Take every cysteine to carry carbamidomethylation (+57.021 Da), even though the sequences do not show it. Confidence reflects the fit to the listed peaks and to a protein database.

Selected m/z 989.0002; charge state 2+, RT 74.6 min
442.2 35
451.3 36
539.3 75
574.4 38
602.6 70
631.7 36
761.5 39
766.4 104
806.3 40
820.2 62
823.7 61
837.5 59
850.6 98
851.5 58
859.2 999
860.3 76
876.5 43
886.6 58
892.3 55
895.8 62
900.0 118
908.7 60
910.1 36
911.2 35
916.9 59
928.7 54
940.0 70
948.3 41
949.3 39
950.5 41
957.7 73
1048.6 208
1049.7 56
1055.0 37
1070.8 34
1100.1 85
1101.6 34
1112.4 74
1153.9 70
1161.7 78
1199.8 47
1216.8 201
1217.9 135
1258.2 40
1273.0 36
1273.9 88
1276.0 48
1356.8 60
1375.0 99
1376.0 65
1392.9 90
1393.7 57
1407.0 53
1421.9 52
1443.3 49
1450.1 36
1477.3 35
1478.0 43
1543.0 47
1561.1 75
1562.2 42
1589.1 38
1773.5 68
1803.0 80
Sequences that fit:
1. SGDRGETGPAGPAGPIGPVGAR isolated at M+1 [0.35]
Precursor neutral mass: 1975.986 Da (M+1 peak)
Interpreted peaks: 574.4 -> a6, 602.6 -> b6, 766.4 -> y8, 823.7 -> y9, 859.2 -> y19 2+, 916.9 -> y20 2+, 928.7 -> b10, 957.7 -> a11, 1048.6 -> y12, 1049.7 -> y12 isotope, 1153.9 -> b13, 1199.8 -> y14-NH3, 1216.8 -> y14, 1217.9 -> y14 isotope, 1273.9 -> y15, 1356.8 -> y16-H2O, 1375.0 -> y16, 1376.0 -> y16 isotope, 1392.9 -> a16, 1478.0 -> b17, 1543.0 -> y18-H2O, 1561.1 -> y18, 1562.2 -> y18 isotope

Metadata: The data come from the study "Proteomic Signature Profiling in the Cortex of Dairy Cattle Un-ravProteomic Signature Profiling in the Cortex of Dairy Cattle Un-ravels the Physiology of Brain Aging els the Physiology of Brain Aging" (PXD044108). This one is from Bos taurus. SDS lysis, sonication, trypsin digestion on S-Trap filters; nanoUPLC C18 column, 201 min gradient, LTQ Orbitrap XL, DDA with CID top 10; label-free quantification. Recorded for this sample: material: brain cortex; health: healthy; treatment: aged (16-24 years). Proteolysis: trypsin. The data were collected using CID fragmentation. Fragment masses are of low resolution, good to about 0.5 m/z.